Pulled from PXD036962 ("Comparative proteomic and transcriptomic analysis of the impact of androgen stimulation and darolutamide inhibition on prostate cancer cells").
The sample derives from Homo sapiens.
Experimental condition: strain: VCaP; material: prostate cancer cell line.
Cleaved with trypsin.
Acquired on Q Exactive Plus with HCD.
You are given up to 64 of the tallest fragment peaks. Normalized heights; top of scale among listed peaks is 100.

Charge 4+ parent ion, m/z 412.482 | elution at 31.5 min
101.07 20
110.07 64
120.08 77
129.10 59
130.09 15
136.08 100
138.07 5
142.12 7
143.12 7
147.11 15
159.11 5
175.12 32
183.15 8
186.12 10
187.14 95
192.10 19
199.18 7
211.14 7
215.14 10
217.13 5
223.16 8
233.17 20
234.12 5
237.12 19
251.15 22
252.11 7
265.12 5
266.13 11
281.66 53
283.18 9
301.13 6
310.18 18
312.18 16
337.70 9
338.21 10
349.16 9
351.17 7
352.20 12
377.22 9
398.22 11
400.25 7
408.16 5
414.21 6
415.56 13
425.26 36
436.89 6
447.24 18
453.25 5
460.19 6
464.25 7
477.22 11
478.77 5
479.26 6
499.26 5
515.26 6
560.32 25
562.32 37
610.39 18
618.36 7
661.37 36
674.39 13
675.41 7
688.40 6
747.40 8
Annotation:
mz,ion
147.11,y1+ +K
351.17,y3+ +GM(+15.99)
464.25,y4+ +L
674.39,y6+ +PL
337.70,y6++
215.14,b2+ +TI
129.10,y1-H2O+
130.09,y1-NH3+
400.25,y4-CH4SO+
610.39,y6-CH4SO+
414.21,b8-H2O++
187.14,a2+
283.18,int(PGK)
349.16,int(PNH)
477.22,int(PNHQ)
101.07,immonium Q
110.07,immonium H
Suggested sequence: TIPNHQPGKPLLGM(+15.99)K
Assignment confidence: good, 90%
Formula: C73H123N21O20S
Explained intensity: 33%
Backbone bonds with an ion: 5 of 14
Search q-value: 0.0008
Protein match: Ubiquinone biosynthesis O-methyltransferase, mitochondrial (COQ3, Q9NZJ6)
Protein's organism: Homo sapiens